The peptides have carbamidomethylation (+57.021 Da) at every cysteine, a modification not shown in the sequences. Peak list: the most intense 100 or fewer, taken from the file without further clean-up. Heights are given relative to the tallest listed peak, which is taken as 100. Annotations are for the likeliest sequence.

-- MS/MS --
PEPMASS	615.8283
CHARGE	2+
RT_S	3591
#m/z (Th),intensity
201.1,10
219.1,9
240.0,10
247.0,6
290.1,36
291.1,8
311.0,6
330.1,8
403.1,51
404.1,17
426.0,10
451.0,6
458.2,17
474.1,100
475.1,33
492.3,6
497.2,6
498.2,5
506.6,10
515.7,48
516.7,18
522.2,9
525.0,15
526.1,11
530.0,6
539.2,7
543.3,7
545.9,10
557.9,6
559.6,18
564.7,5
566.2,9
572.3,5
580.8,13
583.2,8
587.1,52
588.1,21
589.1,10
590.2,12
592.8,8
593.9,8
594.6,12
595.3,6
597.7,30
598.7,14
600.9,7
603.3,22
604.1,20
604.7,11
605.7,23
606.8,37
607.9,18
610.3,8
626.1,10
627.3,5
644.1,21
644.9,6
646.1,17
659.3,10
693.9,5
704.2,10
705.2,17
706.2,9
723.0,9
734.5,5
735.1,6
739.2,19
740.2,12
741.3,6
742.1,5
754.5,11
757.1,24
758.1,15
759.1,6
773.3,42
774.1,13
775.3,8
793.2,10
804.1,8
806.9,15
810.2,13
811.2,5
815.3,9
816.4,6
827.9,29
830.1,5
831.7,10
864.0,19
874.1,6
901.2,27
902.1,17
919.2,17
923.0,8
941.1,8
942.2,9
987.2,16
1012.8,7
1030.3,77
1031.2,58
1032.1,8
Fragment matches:
mz,ion
290.1,y2 +DR
403.1,y3 +L
474.1,y4 +A
587.1,y5 +L
773.3,y6 +W
901.2,y7 +Q
1030.3,y8 +E
515.7,y8^2
201.1,b2 +TV
330.1,b3 +E
458.2,b4 +Q
644.1,b5 +W
626.1,b5-H2O
739.2,b6-H2O
810.2,b7-H2O
606.8,parent-H2O^2
404.1,y3 M+1
475.1,y4 M+1
588.1,y5 M+1
774.1,y6 M+1
902.1,y7 M+1
1031.2,y8 M+1
Likeliest peptide: TVEQWLALDR (confident, 99%)
Molecular formula: C55H87N15O17 | Intensity explained: 47% | Bonds covered: 7 of 9 | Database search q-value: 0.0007 | Order not fixed by the main ion series: T1-V2, D9-R10

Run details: For digestion, trypsin was used. Tandem mass spectra were obtained by CID. Fragment m/z values are accurate only to about 0.5.